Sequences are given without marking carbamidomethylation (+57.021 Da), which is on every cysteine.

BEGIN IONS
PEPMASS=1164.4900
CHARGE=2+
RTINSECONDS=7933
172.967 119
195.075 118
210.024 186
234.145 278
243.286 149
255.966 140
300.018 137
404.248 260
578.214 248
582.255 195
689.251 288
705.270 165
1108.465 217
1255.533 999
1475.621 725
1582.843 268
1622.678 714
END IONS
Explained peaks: y2 = 234.145 | y4 = 404.248 | b5 = 578.214 | b6-NH3 = 689.251 | y9 = 1108.465 | y10 = 1255.533 | y12 = 1475.621 | y13 = 1622.678
Ranking:
1. FSNDNQFGYFCWNEDAVSK (probable, 90%)
Elemental formula: C104H138N26O34S
Precursor mass error: +2.8 ppm
Explained intensity: 72%
Backbone bonds with an ion: 7 of 18
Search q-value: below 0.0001
Source protein: Serine carboxypeptidase ctsa-3.1 (ctsa-3.1, P52716)
Position in protein: 356-374
Organism: Caenorhabditis elegans
Residues whose order the peaks leave open: F1-N5, G8-Y9, C11-D15, A16-V17, S18-K19

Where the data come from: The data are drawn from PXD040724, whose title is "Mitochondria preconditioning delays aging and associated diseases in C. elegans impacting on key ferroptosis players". Organism(s): Caenorhabditis elegans. About 4000 worms per sample lysed with a TissueLyser II, in-solution tryptic digestion, micro-SPE clean-up, LC-MS/MS on a Q Exactive. Experimental condition: material: whole worms; extract: tryptic digest of worm lysate. Proteins were subjected to digestion with trypsin. The mass spectrometer used for acquisition was Q Exactive.